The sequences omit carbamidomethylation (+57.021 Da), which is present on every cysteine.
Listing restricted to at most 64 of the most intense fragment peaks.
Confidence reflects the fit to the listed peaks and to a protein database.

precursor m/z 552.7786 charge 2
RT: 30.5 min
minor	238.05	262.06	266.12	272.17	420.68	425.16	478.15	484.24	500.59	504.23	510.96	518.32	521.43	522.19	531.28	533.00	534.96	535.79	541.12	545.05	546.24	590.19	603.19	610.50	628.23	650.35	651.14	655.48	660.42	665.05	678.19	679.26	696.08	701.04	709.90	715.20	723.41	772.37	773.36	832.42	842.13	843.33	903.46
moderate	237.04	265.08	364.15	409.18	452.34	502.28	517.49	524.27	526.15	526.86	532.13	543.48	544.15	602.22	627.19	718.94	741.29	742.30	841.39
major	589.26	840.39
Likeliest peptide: TYVNAFFSR [99%]
Molecular formula: C52H73N13O14
Bonds covered: 6 of 8
Residues the ladder does not order: A5-F6, S8-R9
Explained peaks: 237.04 a2; 262.06 y2; 265.08 b2; 364.15 b3; 409.18 y3; 420.68 y7^2+; 478.15 b4; 502.28 y8^2+; 531.28 b5-H2O; 532.13 b5-NH3; 533.00 b5-NH3 M+1; 627.19 y5; 628.23 y5 M+1; 678.19 b6-H2O; 679.26 b6-NH3; 723.41 y6-H2O; 741.29 y6; 742.30 y6 M+1; 840.39 y7; 841.39 y7 M+1; 843.33 b7

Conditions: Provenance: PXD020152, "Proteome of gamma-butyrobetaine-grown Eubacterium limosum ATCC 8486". Species sampled: Eubacterium limosum. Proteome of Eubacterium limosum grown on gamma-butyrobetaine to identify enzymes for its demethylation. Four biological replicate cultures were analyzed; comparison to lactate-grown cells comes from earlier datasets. Cells lysed (RIPA, urea/thiourea), TCA precipitated, reduced, alkylated, trypsin digested; online 2D LC (high-pH C18 in 8 fractions, then low-pH C18) on Orbitrap Fusion, data-dependent MS/MS. The sample: strain: ATCC 8486; genome: CP019962.1; material: cells; treatment: gamma-butyrobetaine as growth substrate; dose: 50 mM; medium: defined anaerobic low salt medium. Digest: trypsin. Acquired on Orbitrap Fusion. Fragment tolerance: 0.5 m/z.